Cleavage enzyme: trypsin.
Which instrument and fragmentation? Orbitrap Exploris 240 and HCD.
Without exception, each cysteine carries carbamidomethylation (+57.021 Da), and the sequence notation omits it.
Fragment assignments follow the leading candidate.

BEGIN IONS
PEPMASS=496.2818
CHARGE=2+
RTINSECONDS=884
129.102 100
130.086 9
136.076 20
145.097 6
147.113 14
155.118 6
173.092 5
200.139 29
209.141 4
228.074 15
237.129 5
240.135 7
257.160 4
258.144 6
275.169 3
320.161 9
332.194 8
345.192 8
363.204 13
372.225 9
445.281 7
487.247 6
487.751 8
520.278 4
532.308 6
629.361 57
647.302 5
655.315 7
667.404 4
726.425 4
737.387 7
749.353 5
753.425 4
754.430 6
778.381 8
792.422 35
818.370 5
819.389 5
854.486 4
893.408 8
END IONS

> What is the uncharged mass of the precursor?
By the relation M = (m/z − 1.00728) × 2, M is 990.549 Da.

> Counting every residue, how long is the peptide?
Its length is 9 residues.

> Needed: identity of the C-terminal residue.
K, lysine.

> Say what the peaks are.
* 129.102 = y1-H2O+
* 629.361 = y6+
* 792.422 = y7+
* 200.139 = b2+
* 136.076 = Imm-Y
* 147.113 = y1+
* 363.204 = b3+
* 130.086 = y1-NH3+
* 332.194 = y3+
* 345.192 = b3-H2O+
* 445.281 = y4+
* 532.308 = y5+
* 258.144 = y2-NH3+
* 257.160 = y2-H2O+
* 275.169 = y2+

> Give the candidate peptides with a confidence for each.
AKYPSLGQK
Match confidence: 0.99

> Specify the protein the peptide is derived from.
Alpha-endosulfine (ENSA, O43768), residues 39 to 47.

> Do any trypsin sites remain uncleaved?
1, C-terminal to K2.

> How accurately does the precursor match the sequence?
A theoretical m/z of 496.2822 puts the error at -0.8 ppm.

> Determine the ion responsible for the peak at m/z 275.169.
The peak at m/z 275.169 is assigned to y2+, which represents the last 2 residues (QK), charge 1+.